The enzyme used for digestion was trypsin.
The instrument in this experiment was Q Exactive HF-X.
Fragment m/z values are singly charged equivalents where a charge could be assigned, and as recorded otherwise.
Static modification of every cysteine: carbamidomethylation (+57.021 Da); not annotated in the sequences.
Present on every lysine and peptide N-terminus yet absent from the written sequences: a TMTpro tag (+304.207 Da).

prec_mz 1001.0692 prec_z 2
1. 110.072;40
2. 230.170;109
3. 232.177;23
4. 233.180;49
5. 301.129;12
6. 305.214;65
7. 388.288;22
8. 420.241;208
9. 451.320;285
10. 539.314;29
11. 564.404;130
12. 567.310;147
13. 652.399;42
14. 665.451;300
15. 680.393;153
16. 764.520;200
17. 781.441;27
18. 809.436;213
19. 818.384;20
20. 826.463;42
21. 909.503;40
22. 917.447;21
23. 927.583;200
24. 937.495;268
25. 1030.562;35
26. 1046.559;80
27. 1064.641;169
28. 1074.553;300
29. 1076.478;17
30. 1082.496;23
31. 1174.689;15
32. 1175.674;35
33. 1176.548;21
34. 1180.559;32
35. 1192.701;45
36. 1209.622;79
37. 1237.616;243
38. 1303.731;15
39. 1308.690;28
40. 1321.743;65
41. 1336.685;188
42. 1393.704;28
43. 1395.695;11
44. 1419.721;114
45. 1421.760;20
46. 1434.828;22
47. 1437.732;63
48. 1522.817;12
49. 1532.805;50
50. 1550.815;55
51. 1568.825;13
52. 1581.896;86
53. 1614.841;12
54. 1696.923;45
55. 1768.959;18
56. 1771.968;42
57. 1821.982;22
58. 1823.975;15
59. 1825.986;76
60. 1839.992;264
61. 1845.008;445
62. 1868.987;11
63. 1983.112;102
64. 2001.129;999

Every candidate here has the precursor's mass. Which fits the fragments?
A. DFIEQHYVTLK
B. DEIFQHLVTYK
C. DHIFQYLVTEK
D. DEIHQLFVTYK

Choice A (DFIEQHYVTLK). Matched fragment ions of the b and y series: 20 for A, 10 for B, 5 for C and 4 for D.

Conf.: very strong
Interpreted peaks: y1 = 451.320, y2 = 564.404, y3 = 665.451, y4 = 764.520, y5 = 927.583, y6 = 1064.641, y7 = 1192.701, y8 = 1321.743, y9 = 1434.828, y10 = 1581.896, b1 = 420.241, b2 = 567.310, b3 = 680.393, b4 = 809.436, b5 = 937.495, b6 = 1074.553, b7 = 1237.616, b8 = 1336.685, b9 = 1437.732, b10 = 1550.815, y7-H2O = 1174.689, y7-NH3 = 1175.674, y8-H2O = 1303.731, b9-H2O = 1419.721, b10-H2O = 1532.805, a2 = 539.314, a3 = 652.399, a4 = 781.441, a5 = 909.503, a6 = 1046.559, a7 = 1209.622, a8 = 1308.690, a10 = 1522.817, parent = 2001.129, internal-HY = 301.129, Imm-H = 110.072, tag ion = 305.214